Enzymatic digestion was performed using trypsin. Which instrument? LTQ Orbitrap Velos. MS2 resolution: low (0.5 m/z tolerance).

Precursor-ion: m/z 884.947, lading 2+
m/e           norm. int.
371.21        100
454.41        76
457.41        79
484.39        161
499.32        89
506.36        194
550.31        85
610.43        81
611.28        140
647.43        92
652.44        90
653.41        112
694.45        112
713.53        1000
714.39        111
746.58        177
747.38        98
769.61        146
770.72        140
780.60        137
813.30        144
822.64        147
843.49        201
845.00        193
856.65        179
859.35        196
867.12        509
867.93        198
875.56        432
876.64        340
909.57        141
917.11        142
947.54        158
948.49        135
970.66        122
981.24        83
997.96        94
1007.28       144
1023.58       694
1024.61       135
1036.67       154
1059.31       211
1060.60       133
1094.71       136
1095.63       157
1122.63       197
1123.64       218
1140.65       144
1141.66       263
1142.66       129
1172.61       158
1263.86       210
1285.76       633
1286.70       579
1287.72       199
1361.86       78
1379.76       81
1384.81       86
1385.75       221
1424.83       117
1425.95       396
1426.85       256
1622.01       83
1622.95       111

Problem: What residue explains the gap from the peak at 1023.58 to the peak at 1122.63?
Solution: They sit 99.05 apart, and that matches valine (V) (residue mass 99.07).

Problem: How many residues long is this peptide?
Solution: Residues: 15.

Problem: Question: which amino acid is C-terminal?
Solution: K, that is, lysine.

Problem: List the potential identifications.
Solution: ITGLVYVNEQFDGWK 0.99

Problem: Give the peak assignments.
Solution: y_5 = 652.44, y_6 = 780.60, y_7 = 909.57, y_8 = 1023.58, y_9 = 1122.63, y_10 = 1285.76, y_11 = 1384.81, b_5 = 484.39, b_6 = 647.43, b_7 = 746.58, b_12 = 1379.76, b_14 = 1622.95, b_8-17 = 843.49, b_12-18 = 1361.86, parent-18^2 = 875.56, y_8 13C = 1024.61, y_10 13C = 1286.70

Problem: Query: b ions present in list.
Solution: b5, b6, b7, b12 and b14.

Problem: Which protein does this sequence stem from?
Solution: leucine--tRNA ligase (D5086_0000193240, A0A4U5PQZ7), residues 1015 to 1029; it is shared, with other genes numbering 1.

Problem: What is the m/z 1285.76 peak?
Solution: m/z 1285.76 is due to y_10, that is, the last 10 residues (YVNEQFDGWK), charge 1+.